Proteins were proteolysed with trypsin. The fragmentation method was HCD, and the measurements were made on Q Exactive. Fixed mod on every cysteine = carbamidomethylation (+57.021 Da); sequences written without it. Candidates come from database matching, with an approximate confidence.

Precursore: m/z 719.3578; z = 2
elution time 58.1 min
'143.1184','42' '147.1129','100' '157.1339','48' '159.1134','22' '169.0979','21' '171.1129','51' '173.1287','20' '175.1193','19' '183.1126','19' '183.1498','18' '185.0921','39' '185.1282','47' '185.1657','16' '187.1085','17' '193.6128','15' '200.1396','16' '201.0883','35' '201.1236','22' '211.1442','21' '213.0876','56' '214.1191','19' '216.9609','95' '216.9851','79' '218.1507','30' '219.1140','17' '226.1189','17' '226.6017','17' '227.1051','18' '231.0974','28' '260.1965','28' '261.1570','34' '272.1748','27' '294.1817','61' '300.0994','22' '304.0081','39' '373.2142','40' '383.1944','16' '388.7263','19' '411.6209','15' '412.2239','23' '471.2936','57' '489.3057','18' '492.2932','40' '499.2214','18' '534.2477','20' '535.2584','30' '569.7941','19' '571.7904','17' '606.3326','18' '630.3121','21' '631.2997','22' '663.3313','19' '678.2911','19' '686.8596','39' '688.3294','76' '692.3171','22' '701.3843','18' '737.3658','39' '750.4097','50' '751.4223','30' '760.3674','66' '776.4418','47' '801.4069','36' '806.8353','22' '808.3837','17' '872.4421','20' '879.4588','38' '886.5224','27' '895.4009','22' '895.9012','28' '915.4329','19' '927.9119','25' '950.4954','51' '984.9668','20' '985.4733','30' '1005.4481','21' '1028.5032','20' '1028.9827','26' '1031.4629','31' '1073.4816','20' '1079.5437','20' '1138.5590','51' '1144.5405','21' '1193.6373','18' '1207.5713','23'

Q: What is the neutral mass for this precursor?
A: 1436.701 Da; that is (m/z − 1.00728) times 2.

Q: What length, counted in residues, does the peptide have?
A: 14 residues.

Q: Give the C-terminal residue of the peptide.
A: Lysine (K).

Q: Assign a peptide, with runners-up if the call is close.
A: AVEGMAEGGFTQIK (99%)

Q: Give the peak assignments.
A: 143.1184 a2 | 147.1129 y1 | 171.1129 b2 | 260.1965 y2 | 471.2936 y4-H2O | 489.3057 y4 | 750.4097 y7 | 879.4588 y8 | 950.4954 y9 | 1138.5590 y11

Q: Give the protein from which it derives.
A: Pikachurin (EGFLAM, A3KN33), residues 725 to 738.